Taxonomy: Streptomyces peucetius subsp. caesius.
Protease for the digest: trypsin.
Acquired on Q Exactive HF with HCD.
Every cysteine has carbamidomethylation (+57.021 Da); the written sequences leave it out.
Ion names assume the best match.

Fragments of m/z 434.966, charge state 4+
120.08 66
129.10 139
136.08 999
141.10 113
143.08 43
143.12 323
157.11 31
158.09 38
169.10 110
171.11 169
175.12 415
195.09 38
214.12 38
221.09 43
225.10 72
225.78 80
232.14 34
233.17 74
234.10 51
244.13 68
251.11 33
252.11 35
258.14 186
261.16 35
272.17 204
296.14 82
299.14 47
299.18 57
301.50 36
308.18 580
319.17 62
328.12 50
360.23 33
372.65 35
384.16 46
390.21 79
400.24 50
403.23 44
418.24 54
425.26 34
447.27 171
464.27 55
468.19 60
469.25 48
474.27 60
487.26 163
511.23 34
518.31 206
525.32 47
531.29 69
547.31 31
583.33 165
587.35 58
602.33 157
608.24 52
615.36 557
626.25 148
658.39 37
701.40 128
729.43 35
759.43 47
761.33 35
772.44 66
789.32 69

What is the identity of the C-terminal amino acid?
The residue is lysine (K).

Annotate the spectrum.
360.23 y_3, 447.27 y_4, 518.31 y_5, 615.36 y_6, 308.18 y_6^2, 296.14 b_3, 511.23 b_6, 626.25 b_7, 789.32 b_8, 129.10 y_1-H2O, 299.18 y_6-H2O^2, 608.24 b_7-H2O, 761.33 a_8, 141.10 internal PA-CO, 143.12 internal GI-CO, 169.10 internal PA, 171.11 internal GI, 221.09 internal YG, 225.10 internal HS, 384.16 internal YYG, 469.25 internal PASGR, 136.08 immonium Y

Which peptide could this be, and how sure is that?
GTHSGADYYGIPASGRK (firm)

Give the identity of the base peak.
The peak at m/z 136.08 is immonium Y: the immonium ion of tyrosine.